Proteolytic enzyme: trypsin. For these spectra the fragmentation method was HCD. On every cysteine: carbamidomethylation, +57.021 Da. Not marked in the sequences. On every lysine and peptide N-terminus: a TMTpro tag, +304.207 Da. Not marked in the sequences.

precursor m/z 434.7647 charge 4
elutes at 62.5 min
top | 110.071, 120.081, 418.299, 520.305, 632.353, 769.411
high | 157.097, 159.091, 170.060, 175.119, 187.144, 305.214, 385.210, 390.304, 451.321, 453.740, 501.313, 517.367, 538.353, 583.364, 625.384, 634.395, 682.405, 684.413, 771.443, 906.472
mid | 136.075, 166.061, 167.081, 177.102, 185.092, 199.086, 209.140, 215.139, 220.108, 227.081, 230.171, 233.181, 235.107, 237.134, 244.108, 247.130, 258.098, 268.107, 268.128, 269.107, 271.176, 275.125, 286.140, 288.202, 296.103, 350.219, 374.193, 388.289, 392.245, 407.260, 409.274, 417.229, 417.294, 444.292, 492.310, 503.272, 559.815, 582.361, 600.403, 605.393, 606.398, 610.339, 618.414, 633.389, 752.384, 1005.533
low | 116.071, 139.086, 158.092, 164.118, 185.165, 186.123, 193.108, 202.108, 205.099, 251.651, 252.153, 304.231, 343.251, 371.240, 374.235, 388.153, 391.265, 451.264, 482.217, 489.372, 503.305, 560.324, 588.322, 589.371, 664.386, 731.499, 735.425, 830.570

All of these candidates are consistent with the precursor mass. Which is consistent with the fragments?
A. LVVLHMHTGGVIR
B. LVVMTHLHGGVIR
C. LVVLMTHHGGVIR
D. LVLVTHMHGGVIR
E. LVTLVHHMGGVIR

Which one? E, LVTLVHHMGGVIR. The b and y ions that match come to 7 for A, 7 for B, 7 for C, 12 for D and 18 for E.

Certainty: near certain, 99%
Interpreted peaks:
b1: 418.30
imm(H): 110.07
y7: 769.41
y6: 632.35
y5: 501.31
y8++: 453.74
intact tag: 305.21
b2: 517.37
y7++: 385.21
a1: 390.30
internal TL-CO: 187.14
internal GV: 157.10
y1: 175.12
y8: 906.47
internal VH: 237.13
internal HH: 275.13
b3: 618.41
internal TL: 215.14
b3-H2O: 600.40
y11++: 610.34
internal HM: 269.11
internal VH-CO: 209.14
internal HH-CO: 247.13
y9++: 503.27
y9: 1005.53
y10++: 559.82
y2-NH3: 271.18
internal LVH: 350.22
y4: 444.29
y7-NH3: 752.38
internal VHH: 374.19
y2: 288.20
b4: 731.50
b5: 830.57
a2: 489.37
y1-NH3: 158.09
internal TLVH: 451.26